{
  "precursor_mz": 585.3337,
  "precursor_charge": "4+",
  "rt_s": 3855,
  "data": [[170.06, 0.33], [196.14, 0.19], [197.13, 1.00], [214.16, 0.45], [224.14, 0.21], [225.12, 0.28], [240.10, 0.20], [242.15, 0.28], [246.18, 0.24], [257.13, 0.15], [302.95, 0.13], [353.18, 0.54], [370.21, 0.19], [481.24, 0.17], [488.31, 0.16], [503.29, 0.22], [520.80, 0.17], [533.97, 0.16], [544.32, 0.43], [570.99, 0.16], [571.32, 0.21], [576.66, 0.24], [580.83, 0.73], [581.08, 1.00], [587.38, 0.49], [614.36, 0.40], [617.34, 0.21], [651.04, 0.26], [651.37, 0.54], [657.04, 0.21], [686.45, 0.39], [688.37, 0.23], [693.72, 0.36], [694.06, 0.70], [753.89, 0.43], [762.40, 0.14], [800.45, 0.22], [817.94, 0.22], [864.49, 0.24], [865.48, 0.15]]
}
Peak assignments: 214.16: a2, 224.14: b2-H2O, 225.12: b2-NH3, 242.15: b2, 246.18: y2, 257.13: internal-QQ, 353.18: b3-NH3, 370.21: b3, 481.24: b4-NH3, 488.31: y4, 533.97: y14³⁺, 544.32: y10²⁺, 576.66: y15³⁺, 580.83: parent-H2O⁴⁺, 581.08: parent-NH3⁴⁺, 587.38: y5, 614.36: y16³⁺, 617.34: b10-H2O²⁺, 657.04: y17³⁺, 686.45: y6, 753.89: b13-H2O²⁺, 800.45: y14²⁺, 817.94: b14-H2O²⁺, 864.49: y15²⁺
Interpretation: QLQQLQQLRDSGEKVVEIVK
Match probability: 99%
Runners-up: none in contention
Formula: C101H176N30O33; Calculated mass: 2337.3016 Da; Mass error: +1.7 ppm; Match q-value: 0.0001; Taxon: Homo sapiens; Measured neutral mass: 2337.306 Da

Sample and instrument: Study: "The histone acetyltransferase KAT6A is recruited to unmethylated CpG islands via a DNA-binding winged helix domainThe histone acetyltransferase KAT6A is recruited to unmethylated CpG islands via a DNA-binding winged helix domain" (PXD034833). The specimen is from Homo sapiens. Affinity purification–mass spectrometry to identify interaction partners of the histone acetyltransferase KAT6A. FLAG-HA-tagged wild-type KAT6A, a winged helix WH1 KQ-AA DNA-binding mutant and a FLAG-HA-GFP control were stably expressed in HEK293 cells and immunoprecipitated, in biological triplicates. Conditions of this sample: strain: HEK293; material: cells; extract: FLAG immunoprecipitation. Protease for the digest: trypsin. Setup: Q Exactive HF, HCD.